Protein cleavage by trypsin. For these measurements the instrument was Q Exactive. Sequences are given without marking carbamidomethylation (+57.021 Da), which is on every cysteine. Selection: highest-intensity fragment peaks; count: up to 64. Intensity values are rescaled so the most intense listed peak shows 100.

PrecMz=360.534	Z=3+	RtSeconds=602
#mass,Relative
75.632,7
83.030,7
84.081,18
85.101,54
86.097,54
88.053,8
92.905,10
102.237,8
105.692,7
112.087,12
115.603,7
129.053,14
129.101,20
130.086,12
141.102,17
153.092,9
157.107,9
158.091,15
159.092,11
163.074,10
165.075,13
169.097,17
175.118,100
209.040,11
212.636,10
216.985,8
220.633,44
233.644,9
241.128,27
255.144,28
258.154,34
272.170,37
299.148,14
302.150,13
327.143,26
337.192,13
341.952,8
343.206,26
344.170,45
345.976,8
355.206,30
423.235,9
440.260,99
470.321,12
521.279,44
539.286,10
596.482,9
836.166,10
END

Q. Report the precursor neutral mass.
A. 1078.580 Da = 3 × (m/z − 1.00728).

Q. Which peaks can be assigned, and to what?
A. 175.118 = y1, 272.170 = y2, 343.206 = y3, 440.260 = y4, 220.633 = y4++, 258.154 = b2, 355.206 = b3, 539.286 = b5, 157.107 = y1-H2O, 158.091 = y1-NH3, 255.144 = y2-NH3, 423.235 = y4-NH3, 241.128 = b2-NH3, 337.192 = b3-H2O, 521.279 = b5-H2O, 141.102 = int(PA-CO), 169.097 = int(PA), 112.087 = imm R-NH3

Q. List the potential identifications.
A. TRPPSTPAPR
Probability correct: 99%

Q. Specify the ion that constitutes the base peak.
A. The m/z 175.118 peak is y1, meaning the last residue (R), charge 1+.

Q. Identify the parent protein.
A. Transcriptional regulatory protein DevR (DosR) (devR, A0A0K2G7Q0), residues 143 to 152.

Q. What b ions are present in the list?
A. b2, b3 and b5.